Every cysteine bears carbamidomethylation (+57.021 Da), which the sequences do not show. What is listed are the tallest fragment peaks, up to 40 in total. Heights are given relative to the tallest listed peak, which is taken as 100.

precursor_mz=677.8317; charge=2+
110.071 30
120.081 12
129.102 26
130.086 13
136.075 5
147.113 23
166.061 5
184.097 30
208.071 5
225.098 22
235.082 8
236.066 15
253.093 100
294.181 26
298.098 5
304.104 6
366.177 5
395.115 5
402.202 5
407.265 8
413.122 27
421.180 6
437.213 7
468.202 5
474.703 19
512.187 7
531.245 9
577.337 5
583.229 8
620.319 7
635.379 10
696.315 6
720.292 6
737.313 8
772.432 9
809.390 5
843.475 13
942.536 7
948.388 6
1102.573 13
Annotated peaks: 147.113 y1+, 294.181 y2+, 407.265 y3+, 635.379 y4+, 772.432 y5+, 843.475 y6+, 942.536 y7+, 1102.573 y8+, 620.319 y9++, 253.093 b2+, 413.122 b3+, 512.187 b4+, 583.229 b5+, 720.292 b6+, 948.388 b7+, 474.703 b7++, 531.245 b8++, 129.102 y1-H2O+, 130.086 y1-NH3+, 235.082 b2-H2O+, 395.115 b3-H2O+, 225.098 a2+, 298.098 internal-HC, 366.177 internal-HK(+100.02), 437.213 internal-AHK(+100.02), 468.202 internal-HCVA, 110.071 imm. H, 120.081 imm. F
Putative peptide: DHCVAHK(+100.02)LFK 99%
Calculated monoisotopic mass: 1353.6500 Da; Precursor error: -0.8 ppm; Explained intensity: 81%; Protein match: Cytochrome b-c1 complex subunit 6, mitochondrial (Uqcrh, P99028); Observed mass: 1353.649 Da

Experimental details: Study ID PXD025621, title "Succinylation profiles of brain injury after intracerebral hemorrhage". This one is from Mus musculus. Recorded for this sample: strain: C57BL/6; material: brain tissue; treatment: sham (saline injection); time: 3 days after surgery; extract: succinyllysine-enriched peptides. The digesting enzyme was trypsin. Peptides were fragmented with HCD and the spectra were recorded on Q Exactive HF.